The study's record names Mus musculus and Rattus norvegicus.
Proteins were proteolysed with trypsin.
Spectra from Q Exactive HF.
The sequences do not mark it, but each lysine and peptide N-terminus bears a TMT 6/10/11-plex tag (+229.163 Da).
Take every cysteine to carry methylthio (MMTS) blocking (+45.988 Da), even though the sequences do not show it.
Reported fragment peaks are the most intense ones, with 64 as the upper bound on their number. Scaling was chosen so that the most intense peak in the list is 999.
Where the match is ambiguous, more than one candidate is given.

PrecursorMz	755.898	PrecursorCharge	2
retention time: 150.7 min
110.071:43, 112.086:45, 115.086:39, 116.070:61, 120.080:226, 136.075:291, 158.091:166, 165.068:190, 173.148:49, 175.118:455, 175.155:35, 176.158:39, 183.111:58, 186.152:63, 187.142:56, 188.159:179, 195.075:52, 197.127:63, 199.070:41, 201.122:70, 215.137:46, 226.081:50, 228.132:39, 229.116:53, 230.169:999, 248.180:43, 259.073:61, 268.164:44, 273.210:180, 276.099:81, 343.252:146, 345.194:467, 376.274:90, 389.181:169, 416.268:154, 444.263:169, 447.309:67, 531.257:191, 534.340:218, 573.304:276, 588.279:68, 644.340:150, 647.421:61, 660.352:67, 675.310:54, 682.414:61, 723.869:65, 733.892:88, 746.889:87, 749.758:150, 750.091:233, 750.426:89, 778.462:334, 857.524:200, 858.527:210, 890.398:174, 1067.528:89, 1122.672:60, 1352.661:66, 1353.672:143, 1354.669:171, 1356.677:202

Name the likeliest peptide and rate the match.
DVEALTLYSDR (prob. 98%)

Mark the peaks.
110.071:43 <?>, 112.086:45 <immonium R-NH3>, 115.086:39 <?>, 116.070:61 <?>, 120.080:226 <?>, 136.075:291 <immonium Y>, 158.091:166 <y1-NH3>, 165.068:190 <?>, 173.148:49 <?>, 175.118:455 <y1>, 175.155:35 <?>, 176.158:39 <?>, 183.111:58 <?>, 186.152:63 <?>, 187.142:56 <?>, 188.159:179 <?>, 195.075:52 <?>, 197.127:63 <?>, 199.070:41 <?>, 201.122:70 <?>, 215.137:46 <?>, 226.081:50 <?>, 228.132:39 <?>, 229.116:53 <?>, 230.169:999 <cleaved tag>, 248.180:43 <?>, 259.073:61 <?>, 268.164:44 <?>, 273.210:180 <?>, 276.099:81 <?>, 343.252:146 <?>, 345.194:467 <b1>, 376.274:90 <?>, 389.181:169 <?>, 416.268:154 <a2>, 444.263:169 <b2>, 447.309:67 <?>, 531.257:191 <?>, 534.340:218 <?>, 573.304:276 <b3>, 588.279:68 <?>, 644.340:150 <b4>, 647.421:61 <?>, 660.352:67 <?>, 675.310:54 <?>, 682.414:61 <?>, 723.869:65 <?>, 733.892:88 <?>, 746.889:87 <prec-H2O 2+>, 749.758:150 <?>, 750.091:233 <?>, 750.426:89 <?>, 778.462:334 <?>, 857.524:200 <?>, 858.527:210 <?>, 890.398:174 <?>, 1067.528:89 <y9>, 1122.672:60 <?>, 1352.661:66 <?>, 1353.672:143 <?>, 1354.669:171 <?>, 1356.677:202 <?>

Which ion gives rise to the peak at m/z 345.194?
At m/z 345.194 the ion is b1, which denotes the first residue (D), charge 1+.